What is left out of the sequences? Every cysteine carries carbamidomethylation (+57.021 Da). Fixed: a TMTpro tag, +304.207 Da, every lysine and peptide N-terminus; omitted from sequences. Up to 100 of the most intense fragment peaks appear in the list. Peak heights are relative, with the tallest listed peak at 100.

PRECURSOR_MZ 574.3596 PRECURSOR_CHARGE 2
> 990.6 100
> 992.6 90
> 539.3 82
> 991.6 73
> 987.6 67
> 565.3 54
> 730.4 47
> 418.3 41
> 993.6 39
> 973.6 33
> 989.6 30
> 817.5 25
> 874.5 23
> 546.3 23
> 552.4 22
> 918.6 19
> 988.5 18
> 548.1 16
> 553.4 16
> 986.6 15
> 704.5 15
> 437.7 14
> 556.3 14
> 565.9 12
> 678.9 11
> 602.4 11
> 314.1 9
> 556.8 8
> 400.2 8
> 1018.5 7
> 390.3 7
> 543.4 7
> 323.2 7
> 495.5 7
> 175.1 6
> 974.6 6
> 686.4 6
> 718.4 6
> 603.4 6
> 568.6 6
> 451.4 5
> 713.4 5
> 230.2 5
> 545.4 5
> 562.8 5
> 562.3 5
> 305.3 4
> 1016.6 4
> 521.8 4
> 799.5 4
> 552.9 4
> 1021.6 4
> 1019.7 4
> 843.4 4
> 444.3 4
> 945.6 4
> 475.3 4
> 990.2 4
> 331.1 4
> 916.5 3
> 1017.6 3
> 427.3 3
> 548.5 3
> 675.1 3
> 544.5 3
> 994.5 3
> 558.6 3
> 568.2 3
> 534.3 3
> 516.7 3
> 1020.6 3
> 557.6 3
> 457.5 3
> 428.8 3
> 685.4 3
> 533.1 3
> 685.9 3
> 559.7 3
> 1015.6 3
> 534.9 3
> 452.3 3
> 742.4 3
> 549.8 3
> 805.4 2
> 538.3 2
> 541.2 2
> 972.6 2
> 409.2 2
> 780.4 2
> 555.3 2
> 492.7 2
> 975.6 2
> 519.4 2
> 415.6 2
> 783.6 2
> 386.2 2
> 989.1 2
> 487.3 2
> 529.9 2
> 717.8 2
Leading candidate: IQGTIGVR [99%]
Modifications: only the fixed ones; Intensity explained: 29%; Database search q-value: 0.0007; From protein: Phenylalanine--tRNA ligase beta subunit (pheT, A0A291Q3X9); Location: 281-288; Protein's organism: Streptomyces formicae; Measured neutral mass: 1146.705 Da; Residues the ladder does not order: none
Ions assigned:
y1 175.1
y3-NH3 314.1
y3 331.1
a1 390.3
b1 418.3
y4-NH3 427.3
y4 444.3
y5 545.4
b2 546.3
prec-H2O²⁺ 565.3
y6 602.4
b3 603.4
b4-H2O 686.4
b4 704.5
y7-NH3 713.4
y7 730.4
b5-H2O 799.5
b5 817.5
b6 874.5
a7 945.6
b7 973.6
b7 isotope 974.6

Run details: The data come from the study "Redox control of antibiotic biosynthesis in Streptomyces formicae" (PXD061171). The sample analysed here came from Streptomyces formicae. Sample details: material: whole-cell biomass; medium: SFM agar; time: 5 days growth. Digestion: trypsin. Run on Orbitrap Eclipse, fragmented with CID. Low-resolution MS/MS; allow 0.5 m/z on fragment masses.